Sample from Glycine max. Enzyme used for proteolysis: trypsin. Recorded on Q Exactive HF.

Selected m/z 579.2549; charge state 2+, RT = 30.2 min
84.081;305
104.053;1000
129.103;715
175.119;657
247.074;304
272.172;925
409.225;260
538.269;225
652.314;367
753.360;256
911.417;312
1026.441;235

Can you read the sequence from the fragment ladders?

For precursor m/z 579.2549 and charge 2+: neutral mass 1156.495 Da.

y series, read from the C-terminus, starting from water plus a proton (19.018):
y1 175.119: +156.101 = R
y2 272.172: +97.053 = P
y3 409.225: +137.053 = H
y4 538.269: +129.044 = E
y5 652.314: +114.045 = N
y6 753.360: +101.046 = T
y8 911.417: +158.057 = a gap consistent with A + S, or G + T
y9 1026.441: +115.024 = D
Beyond the last y ion, up to the whole peptide (MH+): 131.06 = M

These steps get as far as MD[158.057]TNEHPR, leaving the gaps open.

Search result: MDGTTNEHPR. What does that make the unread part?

Gap 158.057 -> GT (158.069)
The peptide's calculated mass is 1156.493 Da.

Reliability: 0.99
Assigned peaks:
104.053: immonium M
272.172: y2
175.119: y1
652.314: y5
911.417: y8
247.074: b2
409.225: y3
753.360: y6
1026.441: y9
538.269: y4